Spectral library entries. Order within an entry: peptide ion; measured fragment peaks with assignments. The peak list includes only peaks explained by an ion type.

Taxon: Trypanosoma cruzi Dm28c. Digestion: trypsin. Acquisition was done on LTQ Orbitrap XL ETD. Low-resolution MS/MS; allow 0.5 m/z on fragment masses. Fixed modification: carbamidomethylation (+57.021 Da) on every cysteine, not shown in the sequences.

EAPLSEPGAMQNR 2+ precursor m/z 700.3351
(280.16, 6) b3-H2O
(298.10, 2) b3
(393.13, 8) b4-H2O
(394.23, 1) b4-H2O 13C
(417.23, 4) y3
(480.23, 3) b5-H2O
(498.24, 2) b5
(548.23, 7) y4
(549.29, 2) y4 13C
(591.39, 17) y11-H2O(2+)
(600.40, 100) y11(2+)
(609.26, 9) b6-H2O
(627.26, 11) b6
(628.28, 4) b6 13C
(676.31, 2) y6
(773.32, 90) y7
(774.29, 29) y7 13C
(902.35, 11) y8
(903.32, 3) y8 13C
(989.38, 11) y9
(990.45, 5) y9 13C
Confidence: confident, 99%

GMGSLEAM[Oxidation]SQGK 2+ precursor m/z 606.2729
(333.12, 10) b4
(418.21, 7) a5
(419.18, 26) y4
(428.22, 18) b5-H2O
(440.28, 8) y8(2+)
(446.20, 11) b5
(512.31, 23) y10(2+)
(566.20, 27) y5
(628.30, 8) b7-H2O
(637.21, 72) y6
(638.32, 22) y6 13C
(646.24, 7) b7
(748.29, 7) y7-H2O
(749.38, 8) y7-NH3
(766.27, 100) y7
(767.24, 29) y7 13C
(879.35, 27) y8
(880.46, 8) y8 13C
(966.49, 9) y9
(1008.39, 7) b10
(1023.39, 22) y10
(1024.33, 10) y10 13C
Confidence: confident, 99%

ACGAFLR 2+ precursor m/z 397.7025
(175.19, 3) y1
(204.05, 5) a2
(215.03, 17) b2-NH3
(231.99, 26) b2
(288.22, 4) y2
(360.24, 6) b4
(362.31, 25) y6(2+)
(435.29, 14) y3
(436.36, 2) y3 13C
(506.27, 6) y4
(563.34, 100) y5
(564.31, 30) y5 13C
Confidence: confident, 99%

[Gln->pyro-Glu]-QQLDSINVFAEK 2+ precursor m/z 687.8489
(240.16, 7) b2
(276.12, 5) y2
(347.22, 13) y3
(353.11, 10) b3
(468.25, 23) b4
(476.35, 4) y4-H2O
(494.30, 80) y4
(495.27, 12) y4 13C
(537.31, 17) b5-H2O
(555.26, 18) b5
(556.31, 6) b5 13C
(559.41, 12) y10-H2O(2+)
(568.41, 18) y10(2+)
(593.35, 18) y5
(594.41, 5) y5 13C
(632.41, 6) y11(2+)
(650.35, 49) b6-H2O
(707.41, 100) y6
(708.38, 20) y6 13C
(764.38, 4) b7-H2O
(782.44, 7) b7
(802.42, 5) y7-H2O
(820.49, 21) y7
(821.55, 8) y7 13C
(881.42, 72) b8
(882.44, 25) b8 13C
(889.53, 15) y8-H2O
(907.54, 38) y8
(908.57, 12) y8 13C
(1004.55, 6) y9-H2O
(1005.69, 4) y9-H2O 13C
(1022.56, 15) y9
(1023.59, 6) y9 13C
(1028.48, 20) b9
(1029.53, 6) b9 13C
(1099.67, 7) b10
(1228.73, 5) b11
Confidence: confident, 99%